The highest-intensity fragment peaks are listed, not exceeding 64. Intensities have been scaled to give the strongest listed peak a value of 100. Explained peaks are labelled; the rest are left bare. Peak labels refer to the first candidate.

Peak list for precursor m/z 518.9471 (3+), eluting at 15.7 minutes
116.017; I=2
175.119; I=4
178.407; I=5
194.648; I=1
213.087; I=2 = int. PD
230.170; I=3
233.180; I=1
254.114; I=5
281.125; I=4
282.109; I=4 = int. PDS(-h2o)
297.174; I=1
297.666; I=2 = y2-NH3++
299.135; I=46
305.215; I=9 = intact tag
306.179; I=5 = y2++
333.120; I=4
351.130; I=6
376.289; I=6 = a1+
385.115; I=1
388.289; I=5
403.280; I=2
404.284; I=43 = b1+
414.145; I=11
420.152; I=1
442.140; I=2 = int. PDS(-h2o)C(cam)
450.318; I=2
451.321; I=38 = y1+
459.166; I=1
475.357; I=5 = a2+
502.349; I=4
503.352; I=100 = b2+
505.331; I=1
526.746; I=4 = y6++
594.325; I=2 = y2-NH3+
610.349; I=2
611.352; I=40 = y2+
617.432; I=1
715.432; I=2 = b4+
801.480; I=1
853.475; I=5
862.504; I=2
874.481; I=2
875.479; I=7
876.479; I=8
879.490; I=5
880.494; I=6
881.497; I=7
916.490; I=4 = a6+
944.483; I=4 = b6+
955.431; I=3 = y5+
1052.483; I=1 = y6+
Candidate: (tmtpro)-VVPDS(-h2o)C(cam)C(cam)K(tmtpro) (confidence 80%) or (tmtpro)-VVPD(-h2o)SC(cam)C(cam)K(tmtpro) (confidence 10%)
Source protein: CD151 antigen (CD151, P48509) | Protein positions: 179-186

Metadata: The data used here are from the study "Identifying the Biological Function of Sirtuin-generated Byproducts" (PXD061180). The material is from Homo sapiens. Recorded for this sample: strain: HCT116; material: cell lysate; extract: soluble fraction after 48-58 °C heat gradient; multiplexed treatments: water control, O-acetyl-ADP-ribose, ADP-ribose, nicotinamide, NAD, AMP (1 mM each). Proteolysis was carried out with trypsin. Spectra were recorded on Orbitrap Fusion Lumos using HCD fragmentation.